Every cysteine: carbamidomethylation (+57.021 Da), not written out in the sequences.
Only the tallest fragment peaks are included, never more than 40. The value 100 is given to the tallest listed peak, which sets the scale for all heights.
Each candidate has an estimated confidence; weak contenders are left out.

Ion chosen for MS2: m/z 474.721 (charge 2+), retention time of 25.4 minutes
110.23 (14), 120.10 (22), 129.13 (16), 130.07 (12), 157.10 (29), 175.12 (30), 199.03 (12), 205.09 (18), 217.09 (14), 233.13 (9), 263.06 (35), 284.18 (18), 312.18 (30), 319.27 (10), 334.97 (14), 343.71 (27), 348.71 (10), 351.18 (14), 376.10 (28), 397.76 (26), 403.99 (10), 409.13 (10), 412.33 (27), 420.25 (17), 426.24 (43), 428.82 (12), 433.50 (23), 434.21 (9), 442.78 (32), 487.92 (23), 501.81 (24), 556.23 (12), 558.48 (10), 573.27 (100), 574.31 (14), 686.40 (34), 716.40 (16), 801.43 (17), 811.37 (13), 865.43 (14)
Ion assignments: 573.27 y4 | 426.24 y3 | 263.06 b2 | 686.40 y5 | 312.18 y2 | 175.12 y1 | 157.10 y1-H2O | 376.10 b3 | 343.71 y5^2+ | 120.10 imm(F) | 801.43 y6 | 574.31 y4 M+1 | 556.23 y4-NH3
Possible peptides:
* M[Oxidation]DLFNHR (confident, 99%)
Chemical formula: C40H61N13O12S; Monoisotopic mass: 947.4283 Da; Share of listed intensity explained: 50%; Cleavages seen: 6 of 6

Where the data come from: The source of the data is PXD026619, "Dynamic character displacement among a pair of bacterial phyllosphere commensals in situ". Organisms in this study: Rhizobium sp. Leaf68 and Sphingomonas sp. Leaf257. The digestion used trypsin. Tandem mass spectra were obtained on Orbitrap Fusion by means of HCD fragmentation. Fragments were measured at unit resolution, so match them within 0.5 m/z.